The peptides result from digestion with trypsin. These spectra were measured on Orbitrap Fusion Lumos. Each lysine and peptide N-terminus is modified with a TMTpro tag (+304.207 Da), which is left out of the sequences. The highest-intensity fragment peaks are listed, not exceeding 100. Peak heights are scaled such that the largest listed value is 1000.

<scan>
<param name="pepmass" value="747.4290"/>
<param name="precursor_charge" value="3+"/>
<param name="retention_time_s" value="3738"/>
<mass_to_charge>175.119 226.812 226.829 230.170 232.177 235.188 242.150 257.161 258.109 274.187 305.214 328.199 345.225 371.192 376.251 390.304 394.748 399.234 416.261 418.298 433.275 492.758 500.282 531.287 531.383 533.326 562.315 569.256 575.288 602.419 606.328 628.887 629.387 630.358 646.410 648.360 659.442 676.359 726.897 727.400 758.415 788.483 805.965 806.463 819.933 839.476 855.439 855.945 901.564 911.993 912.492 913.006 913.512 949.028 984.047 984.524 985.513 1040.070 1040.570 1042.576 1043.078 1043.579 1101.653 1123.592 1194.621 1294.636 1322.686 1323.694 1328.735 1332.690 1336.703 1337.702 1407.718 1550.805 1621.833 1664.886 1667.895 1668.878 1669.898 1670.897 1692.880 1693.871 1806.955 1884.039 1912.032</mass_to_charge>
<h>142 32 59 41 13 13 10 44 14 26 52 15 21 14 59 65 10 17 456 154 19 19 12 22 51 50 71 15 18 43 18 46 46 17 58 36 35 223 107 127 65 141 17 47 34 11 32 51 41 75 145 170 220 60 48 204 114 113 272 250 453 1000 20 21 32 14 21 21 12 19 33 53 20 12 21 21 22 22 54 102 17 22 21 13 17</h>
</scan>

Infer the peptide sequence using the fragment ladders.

Precursor: m/z 747.4290; charge: 3+; neutral mass: 2239.265 Da.

Reading from the C-terminal end, the y series starts at water plus a proton (19.018):
y1 175.119: +156.101 = R
y2 274.187: +99.068 = V
y3 345.225: +71.038 = A
y4 416.261: +71.036 = A
y5 531.287: +115.026 = D
y6 630.358: +99.071 = V
y7 758.415: +128.057 = Q
Gap from the last y ion to MH+: 1481.86 = a gap (residues unknown)

Here is the b series, read from the N-terminus and starting from a proton (1.007):
b1 418.298: +417.291 = L/I with the terminal +304.21
b2 531.383: +113.085 = L/I
b3 602.419: +71.036 = A
b4 659.442: +57.023 = G
b5 788.483: +129.041 = E
b6 901.564: +113.081 = L/I

The complement of y 758.415 lies 581.30 from b 901.564: a gap (residues unknown)

Combined: LLAGEL{581.30}QVDAAVR. These steps give only the mass of each gap. Leu and Ile weigh the same, so both are written L.

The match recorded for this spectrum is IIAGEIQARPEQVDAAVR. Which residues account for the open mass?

QARPE weighs 581.292, for the gap of 581.30.
The peptide's calculated mass is 2239.261 Da.

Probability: 99%
Fragment ions: 416.261 is y4; 913.512 is b14(2+) 13C; 913.006 is b14(2+); 418.298 is b1; 912.492 is y17(2+) 13C; 175.119 is y1; 788.483 is b5; 727.400 is y13(2+) 13C; 726.897 is y13(2+); 911.993 is y17(2+); 390.304 is a1; 758.415 is y7; 305.214 is cleaved tag; 531.383 is b2; 984.047 is b16(2+); 629.387 is b9(2+) 13C; 628.887 is b9(2+); 257.161 is y2-NH3; 602.419 is b3; 901.564 is b6; 659.442 is b4; 819.933 is y15(2+); 1194.621 is y11-NH3; 274.187 is y2; 531.287 is y5; 1693.871 is y16-NH3 13C; 1323.694 is y12-NH3 13C; 1322.686 is y12-NH3; 1123.592 is y10-NH3; 345.225 is y3; 1621.833 is y15-NH3; 492.758 is y9(2+); 606.328 is y11(2+); 399.234 is y4-NH3; 805.965 is b12(2+); 630.358 is y6; 1692.880 is y16-NH3; 569.256 is int PEQVD; 328.199 is y3-NH3; 258.109 is int AGE; 371.192 is int EIQ; 242.150 is int IAG